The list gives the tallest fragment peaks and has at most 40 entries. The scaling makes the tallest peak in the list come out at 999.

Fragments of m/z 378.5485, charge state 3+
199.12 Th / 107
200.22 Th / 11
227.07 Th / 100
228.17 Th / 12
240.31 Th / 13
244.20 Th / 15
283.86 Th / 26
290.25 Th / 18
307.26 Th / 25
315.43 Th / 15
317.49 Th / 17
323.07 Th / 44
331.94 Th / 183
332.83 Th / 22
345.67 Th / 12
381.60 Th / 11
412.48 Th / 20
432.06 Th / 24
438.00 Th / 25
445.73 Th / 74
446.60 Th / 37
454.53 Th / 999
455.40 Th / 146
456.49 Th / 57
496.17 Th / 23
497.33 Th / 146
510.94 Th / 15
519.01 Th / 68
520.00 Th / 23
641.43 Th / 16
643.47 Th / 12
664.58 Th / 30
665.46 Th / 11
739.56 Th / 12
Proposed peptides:
1) (-17.03)-QINEVLGLHK | 85%
2) another sequence or form | 15%
PTMs: cyclisation to pyroglutamate on the N-terminus | Formula: C51H84N14O15 | Matched intensity: 54% | Cleavages seen: 2 of 9 | Stretches of unproven order: Q1-L6, L8-K10
Fragment annotation:
| m/z | ion |
|---|---|
| 199.12 | y(3)^2 |
| 331.94 | b(6)-18^2 |
| 454.53 | y(4) |

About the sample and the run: The digest was prepared with trypsin. The instrument in this experiment was LTQ Orbitrap Velos. Fragment masses are of low resolution, good to about 0.5 m/z.